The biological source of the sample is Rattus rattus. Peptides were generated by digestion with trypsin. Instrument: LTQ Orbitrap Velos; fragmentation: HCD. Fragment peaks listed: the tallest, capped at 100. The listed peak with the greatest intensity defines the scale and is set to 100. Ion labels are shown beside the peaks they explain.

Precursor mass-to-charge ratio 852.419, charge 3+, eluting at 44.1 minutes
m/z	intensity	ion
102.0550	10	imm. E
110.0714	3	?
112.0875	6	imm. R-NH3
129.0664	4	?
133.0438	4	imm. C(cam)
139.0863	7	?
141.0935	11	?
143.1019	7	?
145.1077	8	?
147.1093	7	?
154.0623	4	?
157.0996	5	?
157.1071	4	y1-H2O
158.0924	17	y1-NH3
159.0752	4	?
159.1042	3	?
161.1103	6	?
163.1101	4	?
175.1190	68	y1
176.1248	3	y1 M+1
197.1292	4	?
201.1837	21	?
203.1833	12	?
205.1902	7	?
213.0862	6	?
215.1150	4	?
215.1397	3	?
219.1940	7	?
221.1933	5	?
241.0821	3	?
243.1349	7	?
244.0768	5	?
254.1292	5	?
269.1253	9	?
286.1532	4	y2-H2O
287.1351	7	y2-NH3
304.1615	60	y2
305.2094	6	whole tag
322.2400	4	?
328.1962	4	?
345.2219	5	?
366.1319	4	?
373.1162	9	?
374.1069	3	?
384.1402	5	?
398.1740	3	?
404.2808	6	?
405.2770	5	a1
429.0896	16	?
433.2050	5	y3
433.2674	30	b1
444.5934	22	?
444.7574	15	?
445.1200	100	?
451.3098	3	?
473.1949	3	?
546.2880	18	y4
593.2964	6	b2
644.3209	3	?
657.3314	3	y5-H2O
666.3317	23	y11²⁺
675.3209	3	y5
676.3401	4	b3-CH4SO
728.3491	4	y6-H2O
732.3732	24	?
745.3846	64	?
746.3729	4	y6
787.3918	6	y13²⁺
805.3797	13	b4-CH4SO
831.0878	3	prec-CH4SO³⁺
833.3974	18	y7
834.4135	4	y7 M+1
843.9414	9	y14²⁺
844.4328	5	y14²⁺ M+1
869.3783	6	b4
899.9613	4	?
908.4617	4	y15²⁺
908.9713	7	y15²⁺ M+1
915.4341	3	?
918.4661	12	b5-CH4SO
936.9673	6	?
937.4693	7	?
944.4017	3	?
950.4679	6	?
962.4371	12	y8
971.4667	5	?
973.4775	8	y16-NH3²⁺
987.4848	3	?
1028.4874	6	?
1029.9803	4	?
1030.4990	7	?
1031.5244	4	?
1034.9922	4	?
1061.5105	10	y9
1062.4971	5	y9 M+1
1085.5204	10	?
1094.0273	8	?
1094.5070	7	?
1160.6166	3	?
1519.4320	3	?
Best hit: [iTRAQ8plex]-QC[Carbamidomethyl]M[Oxidation]EIIENRVESAEIEER
Estimated confidence: 99%
Mods: an iTRAQ 8-plex tag on the N-terminus, carbamidomethylation on C2 and oxidation on M3
Formula: C97[13C]7H175N30[15N]O39S2
Theoretical neutral mass: 2554.2310 Da
Explained intensity: 43%
Bond coverage: 15 of 17
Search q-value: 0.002